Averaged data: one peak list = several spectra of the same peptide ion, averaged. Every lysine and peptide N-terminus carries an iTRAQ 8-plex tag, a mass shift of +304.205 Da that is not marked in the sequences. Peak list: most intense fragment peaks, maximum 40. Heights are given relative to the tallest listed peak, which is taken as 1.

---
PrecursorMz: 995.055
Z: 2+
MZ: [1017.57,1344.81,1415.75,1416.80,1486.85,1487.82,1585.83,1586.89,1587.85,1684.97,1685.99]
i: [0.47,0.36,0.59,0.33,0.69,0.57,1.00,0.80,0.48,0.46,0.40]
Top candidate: VVAADNVGSTQLQNIR, 0.90
Mods: only the fixed ones | Molecular formula: C77[13C]7H145N26[15N]O28 | Monoisotopic mass: 1988.0958 Da | Backbone bonds with an ion: 4 of 15 | Order not shown by the fragments: D5-R16
Interpreted peaks: 1344.81 y_12, 1415.75 y_13, 1416.80 y_13 13C, 1486.85 y_14, 1487.82 y_14 13C, 1585.83 y_15, 1586.89 y_15 13C

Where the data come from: Organism(s): Arabidopsis thaliana. The data were collected using CID fragmentation. Fragment masses are of low resolution, good to about 0.5 m/z.